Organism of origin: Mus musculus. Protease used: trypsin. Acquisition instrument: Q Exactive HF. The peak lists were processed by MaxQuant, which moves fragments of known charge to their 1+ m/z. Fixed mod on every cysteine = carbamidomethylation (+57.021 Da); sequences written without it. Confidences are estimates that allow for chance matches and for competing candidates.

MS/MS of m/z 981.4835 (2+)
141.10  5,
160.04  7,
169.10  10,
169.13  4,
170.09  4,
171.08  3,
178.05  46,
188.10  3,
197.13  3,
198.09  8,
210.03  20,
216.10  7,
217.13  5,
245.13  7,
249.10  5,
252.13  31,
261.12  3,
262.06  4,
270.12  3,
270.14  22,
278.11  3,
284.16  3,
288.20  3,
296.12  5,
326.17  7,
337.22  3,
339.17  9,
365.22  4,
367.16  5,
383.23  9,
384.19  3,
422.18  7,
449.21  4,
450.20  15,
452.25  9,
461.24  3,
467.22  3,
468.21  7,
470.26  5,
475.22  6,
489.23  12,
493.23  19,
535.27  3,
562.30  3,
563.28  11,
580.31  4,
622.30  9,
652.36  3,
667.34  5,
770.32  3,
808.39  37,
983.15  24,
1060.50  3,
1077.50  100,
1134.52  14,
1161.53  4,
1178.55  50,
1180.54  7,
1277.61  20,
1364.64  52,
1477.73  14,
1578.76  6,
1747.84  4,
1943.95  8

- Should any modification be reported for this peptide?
  No modification to report.

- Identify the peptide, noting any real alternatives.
  QSPATLSVTPGDSVSLSCR
Est. probability: 0.99

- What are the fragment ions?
  1077.50 (y10) | 1364.64 (y13) | 1178.55 (y11) | 808.39 (y7) | 252.13 (int PAT-H2O) | 270.14 (int PAT) | 1277.61 (y12) | 1477.73 (y14) | 169.10 (int PA) | 622.30 (y5) | 383.23 (int PATL) | 198.09 (b2-H2O) | 422.18 (y3) | 468.21 (b5-NH3) | 216.10 (b2) | 1578.76 (y15) | 367.16 (b4-NH3) | 141.10 (int PA-CO) | 296.12 (b3-NH3) | 667.34 (b7-H2O) | 470.26 (int PATLS) | 580.31 (b6-H2O) | 1161.53 (y11-NH3) | 384.19 (b4) | 467.22 (b5-H2O) | 188.10 (a2) | 535.27 (y4)

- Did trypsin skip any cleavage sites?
  None present.